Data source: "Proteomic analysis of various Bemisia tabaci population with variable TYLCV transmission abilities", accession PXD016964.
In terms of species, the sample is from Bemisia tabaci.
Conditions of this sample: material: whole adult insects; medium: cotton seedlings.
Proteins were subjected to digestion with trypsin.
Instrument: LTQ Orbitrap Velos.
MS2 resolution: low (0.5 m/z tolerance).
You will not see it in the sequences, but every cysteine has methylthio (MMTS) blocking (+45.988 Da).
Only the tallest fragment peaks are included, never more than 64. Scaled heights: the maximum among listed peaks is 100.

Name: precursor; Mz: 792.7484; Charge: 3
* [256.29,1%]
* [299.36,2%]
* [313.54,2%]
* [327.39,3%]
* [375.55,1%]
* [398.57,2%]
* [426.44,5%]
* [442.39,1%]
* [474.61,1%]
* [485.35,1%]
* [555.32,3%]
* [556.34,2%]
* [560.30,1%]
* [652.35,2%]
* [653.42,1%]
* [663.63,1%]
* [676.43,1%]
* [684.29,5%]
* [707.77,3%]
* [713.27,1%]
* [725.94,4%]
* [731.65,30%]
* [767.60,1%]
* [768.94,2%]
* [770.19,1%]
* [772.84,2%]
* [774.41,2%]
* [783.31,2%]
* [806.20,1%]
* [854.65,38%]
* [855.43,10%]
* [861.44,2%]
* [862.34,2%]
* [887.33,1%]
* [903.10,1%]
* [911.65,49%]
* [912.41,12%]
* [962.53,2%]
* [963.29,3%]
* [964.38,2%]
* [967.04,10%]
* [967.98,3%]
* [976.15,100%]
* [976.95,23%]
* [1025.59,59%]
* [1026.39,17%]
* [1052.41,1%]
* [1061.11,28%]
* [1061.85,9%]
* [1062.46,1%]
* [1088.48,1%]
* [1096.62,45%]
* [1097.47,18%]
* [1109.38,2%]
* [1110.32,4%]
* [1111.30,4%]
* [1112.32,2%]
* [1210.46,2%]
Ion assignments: 854.65 y15²⁺; 911.65 y16²⁺; 976.15 y17²⁺; 1025.59 y18²⁺; 684.29 y18³⁺; 1061.11 y19²⁺; 1096.62 y20²⁺; 731.65 y20³⁺; 327.39 b4; 426.44 b5; 555.32 b6; 967.04 y17-H2O²⁺; 652.35 b7-NH3; 299.36 a4; 556.34 b6+i; 653.42 b7-NH3+i
Candidate sequences:
* AIAAVENPADVYVISSRPYGQR [90%]
Precursor mass error: +0.0 ppm; Bonds covered: 6 of 21; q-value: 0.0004; From protein: Small ribosomal subunit protein uS2 (BEMITA_LOCUS2272, A0A9P0EX93); Protein's organism: Bemisia tabaci; Observed mass: 2375.223 Da; Order taken from the database: A1-I2, P8-R22